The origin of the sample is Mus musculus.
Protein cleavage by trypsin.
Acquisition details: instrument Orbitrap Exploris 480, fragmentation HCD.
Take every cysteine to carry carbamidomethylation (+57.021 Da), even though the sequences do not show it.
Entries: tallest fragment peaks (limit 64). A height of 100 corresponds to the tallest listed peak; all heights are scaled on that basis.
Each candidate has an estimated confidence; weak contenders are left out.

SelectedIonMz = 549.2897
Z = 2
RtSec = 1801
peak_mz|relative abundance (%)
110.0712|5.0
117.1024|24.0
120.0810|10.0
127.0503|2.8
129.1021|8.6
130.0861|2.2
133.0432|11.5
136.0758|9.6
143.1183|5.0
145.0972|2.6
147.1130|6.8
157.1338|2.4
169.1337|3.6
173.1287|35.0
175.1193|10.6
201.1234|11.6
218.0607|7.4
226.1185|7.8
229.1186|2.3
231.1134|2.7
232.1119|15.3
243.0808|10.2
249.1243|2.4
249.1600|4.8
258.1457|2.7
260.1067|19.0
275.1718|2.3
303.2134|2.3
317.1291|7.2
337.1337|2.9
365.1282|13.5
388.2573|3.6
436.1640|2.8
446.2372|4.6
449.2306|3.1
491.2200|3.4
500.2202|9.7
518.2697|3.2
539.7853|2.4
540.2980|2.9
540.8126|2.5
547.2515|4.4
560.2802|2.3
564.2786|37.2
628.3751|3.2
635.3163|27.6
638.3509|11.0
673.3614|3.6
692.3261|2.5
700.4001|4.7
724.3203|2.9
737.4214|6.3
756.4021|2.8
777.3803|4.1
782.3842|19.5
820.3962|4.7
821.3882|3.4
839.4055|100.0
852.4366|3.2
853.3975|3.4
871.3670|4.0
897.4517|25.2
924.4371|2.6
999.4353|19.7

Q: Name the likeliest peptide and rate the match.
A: TVCVSYLQK, probability 0.99

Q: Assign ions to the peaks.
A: 173.1287 a2, 897.4517 y7, 201.1234 b2, 133.0432 immonium C(cam), 638.3509 y5, 136.0758 immonium Y, 129.1021 y1-H2O, 147.1130 y1, 737.4214 y6, 547.2515 b5, 388.2573 y3, 449.2306 y7++, 258.1457 y2-NH3, 275.1718 y2, 130.0861 y1-NH3

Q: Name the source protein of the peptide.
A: Kelch-like protein 41 (Klhl41, A2AUC9), residues 120 to 128.

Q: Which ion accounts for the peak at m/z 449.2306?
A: mz=449.2306; ion=y7++; description=the last 7 residues (CVSYLQK), charge 2+

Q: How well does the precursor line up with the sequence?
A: The m/z should be 549.2866 in theory, so the error is +5.6 ppm.

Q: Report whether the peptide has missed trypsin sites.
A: No, none.